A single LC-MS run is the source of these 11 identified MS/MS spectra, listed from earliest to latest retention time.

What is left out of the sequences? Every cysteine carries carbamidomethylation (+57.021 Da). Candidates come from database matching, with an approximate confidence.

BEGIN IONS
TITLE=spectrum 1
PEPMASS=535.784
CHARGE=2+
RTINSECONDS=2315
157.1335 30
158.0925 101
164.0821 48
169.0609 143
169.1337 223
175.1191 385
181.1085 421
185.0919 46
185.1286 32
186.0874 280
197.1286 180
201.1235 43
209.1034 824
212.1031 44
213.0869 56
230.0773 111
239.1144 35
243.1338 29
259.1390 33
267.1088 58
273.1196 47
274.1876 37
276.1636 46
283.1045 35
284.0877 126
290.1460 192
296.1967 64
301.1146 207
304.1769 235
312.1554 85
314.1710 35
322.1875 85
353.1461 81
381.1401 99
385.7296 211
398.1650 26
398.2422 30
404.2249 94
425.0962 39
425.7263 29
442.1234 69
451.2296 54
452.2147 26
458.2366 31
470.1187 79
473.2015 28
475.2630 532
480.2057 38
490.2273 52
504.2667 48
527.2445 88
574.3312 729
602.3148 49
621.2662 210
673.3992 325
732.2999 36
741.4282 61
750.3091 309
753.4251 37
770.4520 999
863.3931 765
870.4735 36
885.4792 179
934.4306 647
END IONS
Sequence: ANDPVVAQTR - high, 99%
Intensity explained: 53%; Bonds covered: 8 of 9; Organism: Ruegeria pomeroyi
Explained peaks:
y1 +R 175.12
y2 +T 276.16
y3 +Q 404.22
y4 +A 475.26
y5 +V 574.33
y6 +V 673.40
y7 +P 770.45
y7²⁺ 385.73
y8 +D 885.48
b2 +AN 186.09
b3 +D 301.11
b4 +P 398.17
y2-NH3 259.14
y4-NH3 458.24
y7-NH3 753.43
b2-NH3 169.06
b3-H2O 283.10
b3-NH3 284.09
b4-NH3 381.14
b5-NH3 480.21
a2 158.09
a3 273.12
internal PV-CO 169.13
internal DP-CO 185.09
internal PV 197.13
internal DP 213.09
internal ND 230.08
internal PVV 296.20
internal DPV 312.16
internal VVAQ 398.24
Looks chimeric with: HAIEMAEDR, 2+, precursor 536.25. Ions: b2 209.10, y2 290.15, b3 322.19, b4 451.23, y4 490.23, y5 621.27, y6 750.31, y7 863.39, y8 934.43

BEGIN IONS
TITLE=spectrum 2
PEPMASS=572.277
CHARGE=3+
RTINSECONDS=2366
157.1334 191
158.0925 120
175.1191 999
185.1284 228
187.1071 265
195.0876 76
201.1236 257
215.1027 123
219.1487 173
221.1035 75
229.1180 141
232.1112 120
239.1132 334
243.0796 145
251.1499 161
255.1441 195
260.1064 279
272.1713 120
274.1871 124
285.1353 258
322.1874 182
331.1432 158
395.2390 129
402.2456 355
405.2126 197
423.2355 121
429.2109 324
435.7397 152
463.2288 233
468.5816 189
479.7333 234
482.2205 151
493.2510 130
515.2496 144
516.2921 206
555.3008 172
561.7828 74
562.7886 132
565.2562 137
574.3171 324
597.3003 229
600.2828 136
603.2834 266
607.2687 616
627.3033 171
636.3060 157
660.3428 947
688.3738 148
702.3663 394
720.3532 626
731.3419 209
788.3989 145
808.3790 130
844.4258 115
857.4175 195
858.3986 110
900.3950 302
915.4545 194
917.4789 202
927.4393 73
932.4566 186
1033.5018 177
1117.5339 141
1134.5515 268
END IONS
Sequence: VCAIHTTGSQSGNGAVR - fairly high, 90%
Intensity explained: 41%; Bonds covered: 13 of 16; Organism: Ruegeria pomeroyi
Explained peaks:
y1 +R 175.12
y2 +V 274.19
y4 +GA 402.25
y5 +N 516.29
y7 +SG 660.34
y8 +Q 788.40
y10 +GS 932.46
y11 +T 1033.50
y12 +T 1134.55
y13²⁺ +H 636.31
y16²⁺ +CAI 808.38
b2 +VC 260.11
b3 +A 331.14
b9 927.44
b12²⁺ +QSG 600.28
y1-NH3 158.09
y9-H2O 857.42
y9-NH3 858.40
y9-H2O²⁺ 429.21
y12-NH3 1117.53
y13-H2O²⁺ 627.30
a2 232.11
internal AIH 322.19
internal CAIH 482.22
Looks chimeric with: IATHISDTER, 2+, precursor 571.80. Ions: b2 185.13, y3 405.21, b4 423.24, y5 607.27, y6 720.35

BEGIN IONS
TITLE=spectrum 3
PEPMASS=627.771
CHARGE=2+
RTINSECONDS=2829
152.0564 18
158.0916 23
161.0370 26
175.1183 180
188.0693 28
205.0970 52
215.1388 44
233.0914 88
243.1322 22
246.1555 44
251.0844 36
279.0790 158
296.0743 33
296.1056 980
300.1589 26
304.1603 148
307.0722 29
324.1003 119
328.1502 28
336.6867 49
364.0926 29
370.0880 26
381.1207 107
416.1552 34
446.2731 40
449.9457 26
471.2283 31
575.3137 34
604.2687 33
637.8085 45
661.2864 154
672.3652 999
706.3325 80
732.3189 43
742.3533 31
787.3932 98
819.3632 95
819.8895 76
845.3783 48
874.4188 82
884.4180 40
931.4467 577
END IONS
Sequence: CYGSDPETVAR - high, 99%
Intensity explained: 69%; Bonds covered: 8 of 10; Organism: Ruegeria pomeroyi
Explained peaks:
y1 +R 175.12
y2 +A 246.16
y4 +TV 446.27
y5 +E 575.31
y6 +P 672.37
y6²⁺ 336.69
y7 +D 787.39
y8 +S 874.42
y9 +G 931.45
b2 +CY 324.10
b3 +G 381.12
y1-NH3 158.09
a2 296.11
internal PET 328.15

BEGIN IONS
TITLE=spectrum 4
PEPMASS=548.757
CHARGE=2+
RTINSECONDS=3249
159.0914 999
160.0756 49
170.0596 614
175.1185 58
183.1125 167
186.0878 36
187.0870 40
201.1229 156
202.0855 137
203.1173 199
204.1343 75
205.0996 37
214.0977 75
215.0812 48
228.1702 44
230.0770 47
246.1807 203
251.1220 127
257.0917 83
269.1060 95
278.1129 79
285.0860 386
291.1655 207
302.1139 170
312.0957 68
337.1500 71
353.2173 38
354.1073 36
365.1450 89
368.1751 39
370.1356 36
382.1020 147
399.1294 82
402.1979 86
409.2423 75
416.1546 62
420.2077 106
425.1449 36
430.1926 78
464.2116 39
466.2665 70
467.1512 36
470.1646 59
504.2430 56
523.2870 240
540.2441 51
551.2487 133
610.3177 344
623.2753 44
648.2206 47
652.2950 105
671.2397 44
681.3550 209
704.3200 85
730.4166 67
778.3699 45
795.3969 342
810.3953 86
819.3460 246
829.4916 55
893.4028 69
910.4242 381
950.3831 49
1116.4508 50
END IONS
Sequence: WDNASGGYVK - high, 99%
Intensity explained: 46%; Bonds covered: 8 of 9; Organism: Ruegeria pomeroyi
Explained peaks:
y2 +VK 246.18
y3 +Y 409.24
y4 +G 466.27
y5 +G 523.29
y6 +S 610.32
y7 +A 681.36
y8 +N 795.40
y9 +D 910.42
b2 +WD 302.11
b3 +N 416.15
y2-H2O 228.17
y8-NH3 778.37
y9-NH3 893.40
b3-NH3 399.13
b4-NH3 470.16
b7-NH3 671.24
precursor-NH3²⁺ 540.24
internal NA 186.09
internal DN 230.08
internal GGY 278.11
internal SGGY 365.15
imm W 159.09
Looks chimeric with: FMDAEEAER, 2+, precursor 549.23. Ions: y1 175.12, y4 504.24, y6 704.32, y7 819.35, y8 950.38

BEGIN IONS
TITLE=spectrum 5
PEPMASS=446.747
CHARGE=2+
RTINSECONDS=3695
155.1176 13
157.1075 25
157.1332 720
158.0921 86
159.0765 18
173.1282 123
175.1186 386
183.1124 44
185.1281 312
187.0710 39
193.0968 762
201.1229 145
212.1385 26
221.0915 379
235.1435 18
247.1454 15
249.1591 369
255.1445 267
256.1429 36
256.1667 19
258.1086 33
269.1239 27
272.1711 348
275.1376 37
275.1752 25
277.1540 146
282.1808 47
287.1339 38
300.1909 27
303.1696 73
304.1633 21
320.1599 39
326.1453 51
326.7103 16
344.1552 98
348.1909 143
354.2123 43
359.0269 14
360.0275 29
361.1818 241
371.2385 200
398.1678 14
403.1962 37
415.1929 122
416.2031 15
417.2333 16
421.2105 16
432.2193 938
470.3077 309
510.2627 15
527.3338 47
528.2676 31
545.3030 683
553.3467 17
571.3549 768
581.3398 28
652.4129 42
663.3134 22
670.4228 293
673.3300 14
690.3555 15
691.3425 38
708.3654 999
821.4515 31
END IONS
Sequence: ALYLAGER - high, 99%
Intensity explained: 55%; Bonds covered: 7 of 7; Organism: Ruegeria pomeroyi
Explained peaks:
y1 +R 175.12
y2 +E 304.16
y3 +G 361.18
y4 +A 432.22
y5 +L 545.30
y6 +Y 708.37
y7 +L 821.45
b2 +AL 185.13
b3 +Y 348.19
y1-H2O 157.11
y1-NH3 158.09
y2-NH3 287.13
y3-NH3 344.16
y4-NH3 415.19
y6-H2O 690.36
y6-NH3 691.34
a2 157.13
internal GE-CO 159.08
internal GE 187.07
internal LY-CO 249.16
internal AGE 258.11
internal LY 277.15

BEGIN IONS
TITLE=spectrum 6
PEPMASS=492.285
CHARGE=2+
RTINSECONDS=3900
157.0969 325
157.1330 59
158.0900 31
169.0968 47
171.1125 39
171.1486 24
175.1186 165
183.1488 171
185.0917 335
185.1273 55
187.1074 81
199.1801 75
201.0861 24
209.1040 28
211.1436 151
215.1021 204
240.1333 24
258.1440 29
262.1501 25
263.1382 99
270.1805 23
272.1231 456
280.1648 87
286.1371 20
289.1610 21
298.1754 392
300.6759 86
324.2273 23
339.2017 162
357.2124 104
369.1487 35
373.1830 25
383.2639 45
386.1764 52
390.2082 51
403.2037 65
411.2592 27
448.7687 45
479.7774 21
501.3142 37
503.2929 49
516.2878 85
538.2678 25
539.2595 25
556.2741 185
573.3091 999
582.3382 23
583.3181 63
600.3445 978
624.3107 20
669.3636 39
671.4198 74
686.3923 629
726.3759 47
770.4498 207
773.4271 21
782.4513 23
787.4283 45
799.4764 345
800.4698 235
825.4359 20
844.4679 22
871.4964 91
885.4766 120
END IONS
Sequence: SPLIGINNR - high, 99%
Intensity explained: 51%; Bonds covered: 8 of 8; Organism: Ruegeria pomeroyi
Explained peaks:
y1 +R 175.12
y2 +N 289.16
y3 +N 403.20
y4 +I 516.29
y5 +G 573.31
y6 +I 686.39
y7 +L 799.48
y8²⁺ +P 448.77
b2 +SP 185.09
b3 +L 298.18
b4 +I 411.26
y1-NH3 158.09
y3-NH3 386.18
y6-NH3 669.36
y7-NH3 782.45
b3-H2O 280.16
a2 157.10
a3 270.18
a4 383.26
internal IG 171.11
internal PL-CO 183.15
internal PL 211.14
internal PLI 324.23
Looks chimeric with: VDGLPLQSR, 2+, precursor 492.78. Ions: b2 215.10, y2 262.15, b3 272.12, y3 390.21, y4 503.29, y5 600.34, y7 770.45, y8 885.48

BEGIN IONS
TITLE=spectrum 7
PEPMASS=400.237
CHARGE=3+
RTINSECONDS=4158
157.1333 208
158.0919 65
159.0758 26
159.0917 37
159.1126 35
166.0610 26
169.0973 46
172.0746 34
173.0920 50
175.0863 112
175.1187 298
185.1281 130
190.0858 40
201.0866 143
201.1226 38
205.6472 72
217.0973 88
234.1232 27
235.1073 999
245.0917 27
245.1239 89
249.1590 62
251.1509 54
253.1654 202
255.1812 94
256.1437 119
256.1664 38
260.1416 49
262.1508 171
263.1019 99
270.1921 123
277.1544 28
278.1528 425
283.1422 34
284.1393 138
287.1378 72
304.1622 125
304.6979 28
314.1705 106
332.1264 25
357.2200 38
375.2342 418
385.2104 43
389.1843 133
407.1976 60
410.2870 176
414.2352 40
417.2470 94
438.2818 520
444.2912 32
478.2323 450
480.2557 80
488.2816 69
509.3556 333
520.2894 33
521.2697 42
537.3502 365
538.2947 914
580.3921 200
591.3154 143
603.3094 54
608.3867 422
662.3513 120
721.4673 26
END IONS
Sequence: IRPAVAIAEMK - high, 99%
Intensity explained: 46%; Bonds covered: 7 of 10; Organism: Ruegeria pomeroyi
Explained peaks:
y2 +MK 278.15
y3 +E 407.20
y4 +A 478.23
y5 +I 591.32
y6 +A 662.35
b2 +IR 270.19
b4 +PA 438.28
b5 +V 537.35
b6 +A 608.39
b6²⁺ 304.70
b7 +I 721.47
y2-H2O 260.14
y3-H2O 389.18
b2-NH3 253.17
b3-H2O²⁺ 175.12
a4 410.29
a5 509.36
a6 580.39
internal AIA 256.17
internal IAE 314.17
internal AEM 332.13
internal AIAE 385.21

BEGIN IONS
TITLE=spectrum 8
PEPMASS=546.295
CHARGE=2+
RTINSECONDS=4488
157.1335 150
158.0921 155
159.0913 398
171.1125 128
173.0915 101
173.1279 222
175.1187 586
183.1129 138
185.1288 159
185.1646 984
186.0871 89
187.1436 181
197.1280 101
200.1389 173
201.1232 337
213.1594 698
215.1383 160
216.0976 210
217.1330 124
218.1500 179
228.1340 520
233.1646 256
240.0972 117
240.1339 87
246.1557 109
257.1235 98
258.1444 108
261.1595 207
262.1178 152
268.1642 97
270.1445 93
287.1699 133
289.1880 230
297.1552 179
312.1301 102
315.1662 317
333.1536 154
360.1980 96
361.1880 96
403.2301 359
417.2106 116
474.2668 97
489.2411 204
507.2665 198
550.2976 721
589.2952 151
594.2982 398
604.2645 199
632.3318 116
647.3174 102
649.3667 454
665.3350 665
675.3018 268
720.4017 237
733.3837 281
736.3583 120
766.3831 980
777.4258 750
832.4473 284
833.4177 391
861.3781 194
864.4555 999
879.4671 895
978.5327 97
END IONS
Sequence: GGLSGAVFNAAK - high, 99%
Intensity explained: 36%; Bonds covered: 8 of 11; Organism: Ruegeria pomeroyi
Explained peaks:
y2 +AK 218.15
y3 +A 289.19
y4 +N 403.23
y5 +F 550.30
y6 +V 649.37
y7 +A 720.40
y8 +G 777.43
y9 +S 864.46
b3 +GGL 228.13
b4 +S 315.17
y2-NH3 201.12
b4-H2O 297.16
a3 200.14
a4 287.17
internal SGA 216.10
internal GLS-H2O 240.13
internal NAA 257.12
internal GLS 258.14
internal FNA 333.15
internal VFN 361.19
Looks chimeric with: IVITASGGAFR, 2+, precursor 546.31. Ions: y1 175.12, b2 213.16, y5 507.27, y6 594.30, y7 665.34, y8 766.38, y9 879.47, y10 978.53

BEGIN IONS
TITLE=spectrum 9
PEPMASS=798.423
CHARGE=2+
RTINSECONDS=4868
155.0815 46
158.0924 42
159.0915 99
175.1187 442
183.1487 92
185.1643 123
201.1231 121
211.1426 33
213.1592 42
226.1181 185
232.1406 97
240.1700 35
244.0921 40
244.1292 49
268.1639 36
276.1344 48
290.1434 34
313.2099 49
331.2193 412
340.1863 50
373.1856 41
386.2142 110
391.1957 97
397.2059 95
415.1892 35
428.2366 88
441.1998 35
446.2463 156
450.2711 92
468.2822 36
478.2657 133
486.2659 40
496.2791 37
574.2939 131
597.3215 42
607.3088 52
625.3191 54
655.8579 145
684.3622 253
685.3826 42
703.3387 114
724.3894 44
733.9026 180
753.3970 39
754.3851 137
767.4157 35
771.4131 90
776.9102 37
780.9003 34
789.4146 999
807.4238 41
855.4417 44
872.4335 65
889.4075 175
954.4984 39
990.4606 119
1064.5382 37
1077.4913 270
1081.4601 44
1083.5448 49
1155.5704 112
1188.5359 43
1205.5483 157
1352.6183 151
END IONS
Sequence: EVGPLEVTPLDDRR - high, 99%
Intensity explained: 61%; Bonds covered: 10 of 13; Organism: Ruegeria pomeroyi
Explained peaks:
y1 +R 175.12
y2 +R 331.22
y3 +D 446.25
y6 +PLD 771.41
y8²⁺ +VT 486.27
y11²⁺ +PLE 655.86
y12²⁺ +G 684.36
y13²⁺ +V 733.90
b5 496.28
b6 +E 625.32
b7 +V 724.39
y1-NH3 158.09
y2-H2O 313.21
y3-H2O 428.24
y6-H2O 753.40
y6-NH3 754.39
y7-NH3 855.44
y8-NH3 954.50
y9-NH3 1083.54
b5-H2O 478.27
b6-H2O 607.31
b8-H2O 807.42
a2 201.12
a5 468.28
a6 597.32
precursor-H2O²⁺ 789.41
internal GP 155.08
internal PL-CO 183.15
internal PL 211.14
internal GPL 268.16
internal PLE 340.19
internal GPLE 397.21
internal PLDD 441.20
Looks chimeric with: DKFQSTWEAAAEGR, 2+, precursor 798.38. Ions: y2 232.14, b2 244.13, b3 391.20, y6 574.29, y7 703.34, y9 990.46, y10 1077.49, y11 1205.55, y12 1352.62

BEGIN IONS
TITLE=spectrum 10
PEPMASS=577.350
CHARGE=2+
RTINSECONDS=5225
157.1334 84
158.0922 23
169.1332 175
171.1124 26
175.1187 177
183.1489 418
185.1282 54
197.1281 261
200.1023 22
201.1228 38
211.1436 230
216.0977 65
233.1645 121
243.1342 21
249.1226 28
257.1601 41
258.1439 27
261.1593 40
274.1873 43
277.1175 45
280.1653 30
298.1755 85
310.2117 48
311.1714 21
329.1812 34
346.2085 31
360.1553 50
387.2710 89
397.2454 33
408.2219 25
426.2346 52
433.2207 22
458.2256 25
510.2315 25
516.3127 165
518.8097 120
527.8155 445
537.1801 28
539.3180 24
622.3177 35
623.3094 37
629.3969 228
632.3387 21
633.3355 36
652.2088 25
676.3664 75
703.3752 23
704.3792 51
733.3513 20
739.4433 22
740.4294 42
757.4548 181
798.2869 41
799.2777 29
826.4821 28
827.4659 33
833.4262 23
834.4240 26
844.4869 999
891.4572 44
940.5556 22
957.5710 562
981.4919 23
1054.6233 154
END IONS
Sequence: VPLSQIEIVR - high, 99%
Intensity explained: 81%; Bonds covered: 9 of 9; Organism: Ruegeria pomeroyi
Explained peaks:
y1 +R 175.12
y2 +V 274.19
y3 +I 387.27
y4 +E 516.31
y5 +I 629.40
y6 +Q 757.45
y7 +S 844.49
y8 +L 957.57
y9 +P 1054.62
y9²⁺ 527.82
b2 +VP 197.13
b3 +L 310.21
b4 +S 397.25
y1-NH3 158.09
y2-NH3 257.16
y6-H2O 739.44
y6-NH3 740.43
y7-H2O 826.48
y7-NH3 827.47
y9-H2O²⁺ 518.81
a2 169.13
internal PL-CO 183.15
internal LS 201.12
internal PL 211.14
internal SQ 216.10
internal IE 243.13
internal PLS-H2O 280.17
internal PLS 298.18
internal LSQ-H2O 311.17
internal LSQ 329.18
internal PLSQ 426.23
internal SQIE 458.23
internal PLSQI 539.32

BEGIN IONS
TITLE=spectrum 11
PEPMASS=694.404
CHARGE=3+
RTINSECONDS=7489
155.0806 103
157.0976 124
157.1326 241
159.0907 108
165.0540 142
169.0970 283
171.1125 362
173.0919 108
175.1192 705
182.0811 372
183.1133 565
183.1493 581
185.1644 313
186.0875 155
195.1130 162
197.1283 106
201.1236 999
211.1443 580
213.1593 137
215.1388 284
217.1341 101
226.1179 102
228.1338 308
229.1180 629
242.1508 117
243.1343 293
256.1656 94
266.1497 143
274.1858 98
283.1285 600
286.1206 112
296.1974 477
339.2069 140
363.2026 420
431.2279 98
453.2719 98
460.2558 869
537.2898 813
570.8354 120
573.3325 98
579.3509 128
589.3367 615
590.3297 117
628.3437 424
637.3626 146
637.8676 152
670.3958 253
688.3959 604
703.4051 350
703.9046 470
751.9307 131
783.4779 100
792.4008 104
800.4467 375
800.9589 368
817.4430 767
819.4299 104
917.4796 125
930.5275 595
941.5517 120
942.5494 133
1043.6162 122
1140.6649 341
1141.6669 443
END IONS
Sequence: VTLPAPPPPAPLLEVSEVVR - high, 99%
Intensity explained: 52%; Bonds covered: 12 of 19; Organism: Ruegeria pomeroyi
Explained peaks:
y1 +R 175.12
y2 +V 274.19
y5 +SEV 589.34
y6 +V 688.40
y7 +E 817.44
y8 +L 930.53
y9 +L 1043.62
y10 +P 1140.66
y10²⁺ 570.84
y13²⁺ +PPA 703.41
y14²⁺ +P 751.93
y15²⁺ +P 800.45
b2 +VT 201.12
b6 579.35
b10 941.55
y6-H2O 670.40
b2-H2O 183.11
b3-H2O 296.20
internal PAP 266.15
internal PAPP 363.20
internal PLLE 453.27
internal PAPPP 460.26
y13²⁺ iso1 703.90
b10 iso1 942.55
y10 iso1 1141.67

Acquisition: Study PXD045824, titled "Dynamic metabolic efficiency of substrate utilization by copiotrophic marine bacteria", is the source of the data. Species in the dataset: Alteromonas macleodii and Ruegeria pomeroyi DSS-3. Recorded for this sample: strain: DSS-3; material: cells; medium: acetate. Proteolytic enzyme: trypsin. Acquired on Orbitrap Fusion.